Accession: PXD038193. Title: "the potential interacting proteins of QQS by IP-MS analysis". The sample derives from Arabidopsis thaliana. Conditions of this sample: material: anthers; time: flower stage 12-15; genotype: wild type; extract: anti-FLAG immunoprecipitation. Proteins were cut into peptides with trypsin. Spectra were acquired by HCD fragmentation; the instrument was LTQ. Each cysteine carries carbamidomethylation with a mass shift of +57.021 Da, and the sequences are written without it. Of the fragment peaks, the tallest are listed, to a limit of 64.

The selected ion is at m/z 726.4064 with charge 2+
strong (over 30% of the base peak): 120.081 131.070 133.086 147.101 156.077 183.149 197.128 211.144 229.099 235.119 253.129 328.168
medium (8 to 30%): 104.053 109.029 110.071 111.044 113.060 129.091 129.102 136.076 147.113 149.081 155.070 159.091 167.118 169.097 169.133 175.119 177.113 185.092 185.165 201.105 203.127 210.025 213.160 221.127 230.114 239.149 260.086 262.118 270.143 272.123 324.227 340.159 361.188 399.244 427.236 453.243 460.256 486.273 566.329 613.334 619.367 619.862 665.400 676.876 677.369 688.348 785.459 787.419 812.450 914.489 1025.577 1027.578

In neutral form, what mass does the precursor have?
1450.798 Da, calculated as (m/z − 1.00728) × 2.

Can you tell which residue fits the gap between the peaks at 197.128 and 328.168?
Taking the difference yields 131.040, in agreement with methionine (M), residue mass 131.040.

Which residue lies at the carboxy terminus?
Histidine, symbol H.

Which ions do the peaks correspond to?
y1 = 156.08, y2 = 253.13, y3 = 340.16, y4 = 453.24, y5 = 566.33, y6 = 665.40, y9 = 1025.58, y12 2+ = 676.88, b2 = 197.13, b3 = 328.17, b4 = 427.24, b6 = 688.35, b7 = 787.42, y2-H2O = 235.12, a2 = 169.13, a4 = 399.24, internal VFN = 361.19, internal VFNV = 460.26, immonium M = 104.05, immonium H = 110.07, immonium F = 120.08

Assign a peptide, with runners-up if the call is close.
VPMVFNVVILSPH (very high, 99%)

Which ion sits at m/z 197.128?
The peak at m/z 197.128 belongs to b2, i.e. the first 2 residues (VP), charge 1+.

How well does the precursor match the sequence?
m/z (calc) = 726.4076; error = -1.6 ppm.